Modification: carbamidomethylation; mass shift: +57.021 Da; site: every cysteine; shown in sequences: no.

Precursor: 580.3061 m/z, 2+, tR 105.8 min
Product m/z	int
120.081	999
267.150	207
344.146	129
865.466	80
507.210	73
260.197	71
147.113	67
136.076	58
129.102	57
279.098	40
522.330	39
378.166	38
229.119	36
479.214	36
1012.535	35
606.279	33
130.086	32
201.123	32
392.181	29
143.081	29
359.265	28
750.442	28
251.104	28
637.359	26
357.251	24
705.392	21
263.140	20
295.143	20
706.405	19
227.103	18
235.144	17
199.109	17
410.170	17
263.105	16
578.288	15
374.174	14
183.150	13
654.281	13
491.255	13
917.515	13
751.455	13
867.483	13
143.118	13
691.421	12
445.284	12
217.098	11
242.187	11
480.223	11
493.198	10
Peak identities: {"y1": 147.113, "y2": 260.197, "y3": 359.265, "y4": 522.330, "y5": 637.359, "y6": 750.442, "y7": 865.466, "y8": 1012.535, "b2": 295.143, "b3": 410.170, "y1-H2O": 129.102, "y1-NH3": 130.086, "y2-H2O": 242.187, "a2": 267.150, "internal-DL-CO": 201.123, "internal-DL": 229.119, "internal-YV-CO": 235.144, "internal-DY-CO": 251.104, "internal-FD": 263.105, "internal-YV": 263.140, "internal-DY": 279.098, "internal-DLD": 344.146, "internal-DYV": 378.166, "internal-LDY": 392.181, "internal-DLDY": 507.210, "imm. F": 120.081, "imm. Y": 136.076}
Peptide: FFDLDYVIK [99%]
Modifications: none
Chemical formula: C58H82N10O15
Precursor error: +1.3 ppm
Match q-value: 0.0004
Measured neutral mass: 1158.598 Da

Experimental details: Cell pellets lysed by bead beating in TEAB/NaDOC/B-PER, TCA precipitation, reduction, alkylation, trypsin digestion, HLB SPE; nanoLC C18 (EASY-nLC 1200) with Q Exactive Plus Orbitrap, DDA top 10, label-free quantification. Sample conditions: organism: Clostridium kluyveri-dominated enrichment culture; material: cell pellet; medium: mineral medium. Peptides were produced with trypsin as the protease. Fragmentation was done with HCD.